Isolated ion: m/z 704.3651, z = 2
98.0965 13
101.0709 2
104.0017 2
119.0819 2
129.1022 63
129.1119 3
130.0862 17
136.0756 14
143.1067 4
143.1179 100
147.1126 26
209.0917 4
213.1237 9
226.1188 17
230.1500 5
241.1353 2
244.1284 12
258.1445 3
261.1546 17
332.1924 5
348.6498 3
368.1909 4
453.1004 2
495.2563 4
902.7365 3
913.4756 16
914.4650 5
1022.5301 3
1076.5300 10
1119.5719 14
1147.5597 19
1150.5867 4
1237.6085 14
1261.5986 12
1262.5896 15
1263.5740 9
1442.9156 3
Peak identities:
  147.1126 y1 +K
  261.1546 y2 +N
  332.1924 y3 +A
  495.2563 y4 +Y
  1022.5301 y8
  1150.5867 y9 +Q
  1237.6085 y10 +S
  258.1445 b2 +[Carbamidomethyl]-IS
  913.4756 b7
  1076.5300 b8 +Y
  1147.5597 b9 +A
  1261.5986 b10 +N
  129.1022 y1-H2O
  130.0862 y1-NH3
  244.1284 y2-NH3
  368.1909 b3-H2O
  143.1179 a1
  230.1500 a2
  1119.5719 a9
  101.0709 imm Q
  129.1119 imm R
  136.0756 imm Y
Candidates, best first:
#1 [Carbamidomethyl]-ISQLREEYANK - medium, 70%
#2 [Carbamidomethyl]-LSQLREEYANK - very low, 15%
Mass alone cannot separate the I and L versions.
Measured neutral mass: 1406.716 Da

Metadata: The sample: organism: Helicobacter pylori. Enzyme used for proteolysis: trypsin.